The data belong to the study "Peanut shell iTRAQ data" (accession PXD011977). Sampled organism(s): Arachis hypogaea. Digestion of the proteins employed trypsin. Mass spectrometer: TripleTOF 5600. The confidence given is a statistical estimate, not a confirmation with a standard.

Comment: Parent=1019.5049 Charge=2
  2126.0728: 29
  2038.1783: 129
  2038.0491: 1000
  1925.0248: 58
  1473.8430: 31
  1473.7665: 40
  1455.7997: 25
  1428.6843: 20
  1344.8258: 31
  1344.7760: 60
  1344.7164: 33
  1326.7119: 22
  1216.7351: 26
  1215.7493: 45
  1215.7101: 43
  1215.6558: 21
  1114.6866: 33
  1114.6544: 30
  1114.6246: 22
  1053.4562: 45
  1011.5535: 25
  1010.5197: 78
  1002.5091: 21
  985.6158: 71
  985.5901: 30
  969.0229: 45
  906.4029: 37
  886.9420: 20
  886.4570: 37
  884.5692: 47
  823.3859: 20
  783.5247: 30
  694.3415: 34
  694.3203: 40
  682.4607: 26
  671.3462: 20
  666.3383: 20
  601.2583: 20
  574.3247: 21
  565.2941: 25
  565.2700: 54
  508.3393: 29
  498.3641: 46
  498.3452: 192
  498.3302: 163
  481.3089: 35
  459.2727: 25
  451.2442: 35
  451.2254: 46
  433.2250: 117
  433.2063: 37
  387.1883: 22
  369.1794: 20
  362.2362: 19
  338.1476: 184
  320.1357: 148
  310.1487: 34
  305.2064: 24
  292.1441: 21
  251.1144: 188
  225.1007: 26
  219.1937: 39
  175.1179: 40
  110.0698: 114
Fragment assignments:
110.0698: immonium H
175.1179: y1
225.1007: HS internal
251.1144: b2
310.1487: a3
320.1357: b3-H2O
338.1476: b3
433.2250: b4-H2O
451.2254: b4
481.3089: y4-NH3
498.3452: y4
565.2700: b5
682.4607: y6
694.3203: b6
783.5247: y7
884.5692: y8
906.4029: b8-H2O
985.6158: y9
1010.5197: p-H2O 2+
1053.4562: b9
1114.6544: y10
1215.7101: y11
1326.7119: y12-H2O
1344.7164: y12
1455.7997: y13-H2O
1473.7665: y13
1925.0248: y17
2038.0491: p
Top candidate: (ac)-AHSINEETETTTAIPLLR - almost certain
PTMs: acetylation on the N-terminus; Calculated monoisotopic mass: 2037.0378 Da; Precursor error: -20.9 ppm; Share of listed intensity explained: 69%; Source protein: Molybdate transporter (Ahy_A09g046618, A0A445BQB1); Protein positions: 2-19; Taxon: Arachis hypogaea; Order not shown by the fragments: A13-I14, P15-L17